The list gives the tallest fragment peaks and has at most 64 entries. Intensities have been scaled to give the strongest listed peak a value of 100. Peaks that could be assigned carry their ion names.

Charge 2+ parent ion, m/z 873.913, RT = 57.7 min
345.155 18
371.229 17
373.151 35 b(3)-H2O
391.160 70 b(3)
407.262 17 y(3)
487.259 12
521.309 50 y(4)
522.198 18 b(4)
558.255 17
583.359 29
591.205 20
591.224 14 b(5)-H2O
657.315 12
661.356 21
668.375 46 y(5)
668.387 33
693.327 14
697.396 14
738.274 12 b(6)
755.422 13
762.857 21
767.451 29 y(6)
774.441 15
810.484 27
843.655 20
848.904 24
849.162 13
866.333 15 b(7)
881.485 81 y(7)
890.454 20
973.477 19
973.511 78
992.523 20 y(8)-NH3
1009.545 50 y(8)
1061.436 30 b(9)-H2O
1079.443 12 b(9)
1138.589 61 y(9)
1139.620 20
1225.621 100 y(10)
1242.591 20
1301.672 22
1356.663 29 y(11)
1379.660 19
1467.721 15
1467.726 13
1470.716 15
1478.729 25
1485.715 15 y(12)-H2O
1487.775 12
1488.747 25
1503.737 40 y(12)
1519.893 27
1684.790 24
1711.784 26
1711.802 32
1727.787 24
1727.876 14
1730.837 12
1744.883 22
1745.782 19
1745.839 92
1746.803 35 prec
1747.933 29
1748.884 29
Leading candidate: ENFMSEQNVFNFLK [0.99]
Backbone bonds with an ion: 10 of 13 | Protein's organism: Chryseobacterium nematophagum | Residues the ladder does not order: E1-N2, F12-K14

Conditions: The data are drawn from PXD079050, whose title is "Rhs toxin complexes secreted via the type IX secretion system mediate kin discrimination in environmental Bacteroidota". The sample was sourced from Chryseobacterium nematophagum. The peptides come from proteins digested with trypsin. Run on timsTOF HT.